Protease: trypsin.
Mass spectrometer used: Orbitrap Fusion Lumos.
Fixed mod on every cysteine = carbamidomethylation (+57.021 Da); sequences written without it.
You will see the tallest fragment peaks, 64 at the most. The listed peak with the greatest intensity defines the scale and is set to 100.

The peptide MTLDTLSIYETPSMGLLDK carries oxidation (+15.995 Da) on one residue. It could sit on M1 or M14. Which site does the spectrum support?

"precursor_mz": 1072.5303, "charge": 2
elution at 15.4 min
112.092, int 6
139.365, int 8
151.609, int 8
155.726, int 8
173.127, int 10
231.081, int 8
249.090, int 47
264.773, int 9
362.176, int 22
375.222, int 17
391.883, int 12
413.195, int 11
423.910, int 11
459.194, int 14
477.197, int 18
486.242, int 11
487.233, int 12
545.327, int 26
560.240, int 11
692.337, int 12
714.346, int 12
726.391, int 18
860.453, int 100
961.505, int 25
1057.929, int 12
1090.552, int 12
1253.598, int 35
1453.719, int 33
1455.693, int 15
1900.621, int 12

M1 is the site: M[Oxidation]TLDTLSIYETPSMGLLDK. On the basis of b2+ at 249.090, y8+ at 860.453 and y11+ at 1253.598, the site that fits is M1, not M14.

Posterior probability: 0.99
Ion assignments:
* 860.453 = y8+
* 249.090 = b2+
* 1253.598 = y11+
* 1453.719 = y13+
* 545.327 = y5+
* 961.505 = y9+
* 362.176 = b3+
* 477.197 = b4+
* 375.222 = y3+
* 459.194 = b4-H2O+
* 1090.552 = y10+
* 560.240 = b5-H2O+
* 231.081 = b2-H2O+